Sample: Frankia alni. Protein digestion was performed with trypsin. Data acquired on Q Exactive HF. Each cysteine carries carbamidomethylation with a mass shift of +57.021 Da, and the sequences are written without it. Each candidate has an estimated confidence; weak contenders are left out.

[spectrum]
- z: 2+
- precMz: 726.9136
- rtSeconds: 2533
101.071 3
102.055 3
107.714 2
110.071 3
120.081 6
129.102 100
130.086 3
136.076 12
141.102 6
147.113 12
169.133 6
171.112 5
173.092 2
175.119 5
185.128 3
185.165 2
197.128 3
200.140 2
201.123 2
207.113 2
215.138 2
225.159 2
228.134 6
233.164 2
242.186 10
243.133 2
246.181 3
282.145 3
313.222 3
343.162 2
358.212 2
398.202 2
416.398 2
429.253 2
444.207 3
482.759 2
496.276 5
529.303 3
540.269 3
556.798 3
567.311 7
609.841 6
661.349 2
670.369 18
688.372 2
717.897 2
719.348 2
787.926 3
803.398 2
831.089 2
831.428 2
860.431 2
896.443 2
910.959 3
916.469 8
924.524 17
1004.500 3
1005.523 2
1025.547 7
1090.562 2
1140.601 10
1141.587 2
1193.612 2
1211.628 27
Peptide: IKADTPFIASYVK (90%)
Elemental formula: C69H109N15O19
Calculated mass: 1451.8024 Da
Intensity explained: 68%
Bonds covered: 9 of 12
Protein: Ferredoxin (fdxI, Q0RJ17)
Residues: 103-115
Species: Frankia alni
Peak annotations: immonium F at 120.08 | y1-H2O at 129.10 | y1-NH3 at 130.09 | immonium Y at 136.08 | y1 at 147.11 | internal IA at 185.13 | internal KA at 200.14 | b2-NH3 at 225.16 | b2 at 242.19 | y2 at 246.18 | b3 at 313.22 | internal PFI at 358.21 | y4 at 496.28 | b5 at 529.30 | y5 at 567.31 | y12-H2O^2 at 661.35 | y12^2 at 670.37 | p-H2O^2 at 717.90 | y8 at 924.52 | y9 at 1025.55 | y10 at 1140.60 | y11-H2O at 1193.61 | y11 at 1211.63